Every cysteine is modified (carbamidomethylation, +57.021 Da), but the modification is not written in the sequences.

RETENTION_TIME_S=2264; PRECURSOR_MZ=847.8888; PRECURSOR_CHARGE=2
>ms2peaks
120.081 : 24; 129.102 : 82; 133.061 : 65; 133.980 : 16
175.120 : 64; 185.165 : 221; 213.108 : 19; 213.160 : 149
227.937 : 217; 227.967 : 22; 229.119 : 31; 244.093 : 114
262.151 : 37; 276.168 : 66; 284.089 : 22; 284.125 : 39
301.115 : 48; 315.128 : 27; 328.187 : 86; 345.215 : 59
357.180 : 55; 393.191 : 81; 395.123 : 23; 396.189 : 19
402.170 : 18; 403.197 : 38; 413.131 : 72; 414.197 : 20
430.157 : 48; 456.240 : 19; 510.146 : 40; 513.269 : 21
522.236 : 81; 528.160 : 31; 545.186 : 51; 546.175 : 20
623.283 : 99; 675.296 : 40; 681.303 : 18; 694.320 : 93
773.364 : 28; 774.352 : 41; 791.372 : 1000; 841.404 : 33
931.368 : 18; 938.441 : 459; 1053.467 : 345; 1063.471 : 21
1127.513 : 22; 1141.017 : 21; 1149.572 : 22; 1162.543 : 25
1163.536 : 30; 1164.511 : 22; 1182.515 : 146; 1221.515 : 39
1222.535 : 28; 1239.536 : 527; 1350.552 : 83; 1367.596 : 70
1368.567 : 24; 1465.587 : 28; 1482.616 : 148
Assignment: VLDQGEDFPATEMSR (prob. 99%)
Assignments: immonium F = 120.081; y1 = 175.120; a2 = 185.165; b2 = 213.160; int(LD) = 229.119; int(DQ) = 244.093; y2 = 262.151; int(DQG) = 301.115; int(QGE) = 315.128; b3 = 328.187; int(LDQ) = 357.180; y3 = 393.191; y7++ = 396.189; int(LDQG) = 414.197; int(DQGE) = 430.157; b5 = 513.269; y4 = 522.236; y5 = 623.283; y12-H2O++ = 675.296; y6 = 694.320; y7-H2O = 773.364; y7-NH3 = 774.352; y7 = 791.372; y8 = 938.441; y9 = 1053.467; y10-H2O = 1164.511; y10 = 1182.515; y11-H2O = 1221.515; y11 = 1239.536; y12-NH3 = 1350.552; y12 = 1367.596; y13-NH3 = 1465.587; y13 = 1482.616

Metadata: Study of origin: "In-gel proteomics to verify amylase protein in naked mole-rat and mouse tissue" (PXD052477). Organisms in this study: Mus musculus and Heterocephalus glaber. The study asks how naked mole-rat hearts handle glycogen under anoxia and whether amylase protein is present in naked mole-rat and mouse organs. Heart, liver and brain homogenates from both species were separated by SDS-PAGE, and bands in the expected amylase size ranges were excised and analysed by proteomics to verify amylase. Conditions of this sample: extract: in-gel tryptic digest. Enzyme used for proteolysis: trypsin. Tandem mass spectra were obtained on Orbitrap Exploris 480 by means of HCD fragmentation.